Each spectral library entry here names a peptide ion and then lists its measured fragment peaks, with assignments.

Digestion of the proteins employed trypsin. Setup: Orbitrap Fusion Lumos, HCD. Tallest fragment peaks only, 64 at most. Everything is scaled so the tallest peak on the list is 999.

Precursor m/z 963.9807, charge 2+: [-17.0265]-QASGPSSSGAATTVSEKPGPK
126.055 422
127.039 86
129.102 164 y1-18
138.055 999
144.066 114
145.050 84
157.097 122
163.060 75
167.082 69
168.066 369
175.119 73
178.176 112
185.092 81
186.076 326
204.087 900
240.135 61
242.113 66 a3
244.166 100 y2
274.092 57
301.151 44 GAAT internal
301.187 80 y3
309.120 104 b4-18
311.135 63
327.130 207 b4
345.178 46 SEK internal
366.140 101
396.188 48 a5
398.168 47
398.240 545 y4
424.183 79 b5
446.273 49
466.195 50
483.220 78 a6
493.204 154 b6-18
511.215 217 b6
526.335 192 y5
558.250 42
562.225 82
580.236 115 b7-18
655.376 55 y6
706.279 55
709.388 103
742.410 252 y7
801.415 54
841.480 122 y8
845.465 82
875.461 79
912.468 181
913.471 235
914.908 46
915.392 45
942.527 184 y9
958.496 88
1043.574 266 y10
1060.525 42
1061.517 44
1078.538 525
1114.610 273 y11
1185.649 118 y12
1242.669 264 y13
1281.615 41
1329.701 206 y14
1416.736 132 y15
1503.763 44 y16
Probability: 99%

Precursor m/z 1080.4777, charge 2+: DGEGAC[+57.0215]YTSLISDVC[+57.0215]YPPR
126.055 83
138.055 167
168.066 93
178.175 177
186.076 105
204.087 587
366.141 221
369.225 999 y3
430.157 154 b5
532.290 111 y4
590.188 98 b6
692.318 198 y5
731.640 146
731.893 92
753.251 157 b7
791.389 122 y6
854.299 166 b8
870.113 134
870.453 244
870.779 176
893.419 83
906.414 199 y7
951.989 108
975.183 101
975.524 164
975.855 101
993.447 911 y8
1010.481 94
1036.403 187 b10-18
1054.410 181 b10
1071.470 248 precursor-18^2+
1074.141 121
1074.471 124
1074.821 109
1075.132 128
1075.466 185
1075.707 83
1076.222 91
1088.984 111
1106.531 501 y9
1124.522 98
1149.488 130 b11-18
1156.523 93
1167.498 431 b11
1219.610 183 y10
1237.604 117
1254.532 89 b12
1259.571 100
1276.559 125
1304.668 295
1306.653 366 y11
1316.609 169
1369.081 99
1369.576 194
1404.611 173
1407.697 293 y12
1410.596 118
1468.628 123 b14
1476.117 93
1478.639 121
1540.651 97
1570.760 172 y13
1730.792 119 y14
1791.720 310 b16
Probability: 99%

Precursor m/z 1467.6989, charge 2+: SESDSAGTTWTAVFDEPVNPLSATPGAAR
120.081 82 imm F
126.055 312
129.102 133
136.076 196
138.055 999
144.066 123
147.113 48
159.092 82 imm W
168.066 339
169.098 46
171.113 47 AV internal
175.119 188 y1
178.171 69
178.181 239
185.092 60
186.077 285
186.087 50
197.129 52 PV internal
201.123 48 LS internal
204.087 840
211.145 46 PL internal
212.103 50 NP internal
213.088 50
216.098 50 SAG internal
217.082 48 b2
226.119 113 PGA internal
227.103 47 EP internal
233.129 54
242.114 46
246.157 51 y2
259.093 58
274.092 111
292.130 47
297.156 52 PGAA internal
366.140 170
389.183 57 TTW internal
454.240 48 y5-17
471.268 511 y5
559.200 53 b6-18
572.316 226 y6
602.242 49
643.354 122 y7
699.260 53
730.388 218 y8
735.280 46 b8
782.297 58
800.307 73
818.315 90 b9-18
940.522 512 y10
960.404 48
1004.397 46 b10-18
1054.567 250 y11
1056.563 50
1250.686 684 y13
1362.709 64 y14-17
1379.730 330 y14
1494.758 247 y15
1641.825 521 y16
1740.897 218 y17
1811.942 201 y18
1912.979 178 y19
2099.061 64 y20
2100.061 115 y20 isotope
2201.091 65
Probability: 99%